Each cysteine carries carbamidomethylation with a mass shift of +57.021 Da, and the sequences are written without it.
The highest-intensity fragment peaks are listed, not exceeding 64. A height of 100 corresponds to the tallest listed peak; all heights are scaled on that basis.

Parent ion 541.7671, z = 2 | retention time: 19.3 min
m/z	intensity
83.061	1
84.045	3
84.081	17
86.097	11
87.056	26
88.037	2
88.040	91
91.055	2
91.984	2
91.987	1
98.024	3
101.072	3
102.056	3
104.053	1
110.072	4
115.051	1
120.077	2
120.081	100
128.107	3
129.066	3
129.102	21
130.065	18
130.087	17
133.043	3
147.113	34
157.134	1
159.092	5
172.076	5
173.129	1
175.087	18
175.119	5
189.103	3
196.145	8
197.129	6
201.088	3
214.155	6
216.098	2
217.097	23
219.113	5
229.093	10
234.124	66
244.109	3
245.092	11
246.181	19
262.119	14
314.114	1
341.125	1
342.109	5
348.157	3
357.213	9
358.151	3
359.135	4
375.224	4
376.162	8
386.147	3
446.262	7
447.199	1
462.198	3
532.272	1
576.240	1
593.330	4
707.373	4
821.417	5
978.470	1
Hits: {"NFNNFAEVK": "99%"}
Share of listed intensity explained: 62%
Precursor neutral mass: 1081.520 Da
Peak labels:
mz,ion
84.045,imm E-H2O
84.081,imm K-NH3
87.056,a1+
102.056,imm E
120.081,imm F
129.102,y1-H2O+
130.087,y1-NH3+
147.113,y1+
201.088,internal-AE
219.113,internal-FA
229.093,internal-NN
234.124,a2+
244.109,b2-H2O+
245.092,b2-NH3+
246.181,y2+
262.119,b2+
348.157,internal-FAE
357.213,y3-H2O+
358.151,b3-H2O+
359.135,b3-NH3+
375.224,y3+
376.162,b3+
446.262,y4+
447.199,internal-NNFA
462.198,internal-NFAE
593.330,y5+
707.373,y6+
821.417,y7+

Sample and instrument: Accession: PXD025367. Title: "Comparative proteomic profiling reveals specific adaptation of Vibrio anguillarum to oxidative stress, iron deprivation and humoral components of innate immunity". The study examines how the fish pathogen Vibrio anguillarum adapts its proteome to conditions mimicking vibriosis: growth phase, oxidative stress, iron limitation and exposure to salmon serum (complement). Cell pellets and secretomes were profiled by label-free proteomics. Conditions of this sample: organism: Vibrio anguillarum. The protease used was trypsin. Instrument = Q Exactive; fragmentation = HCD.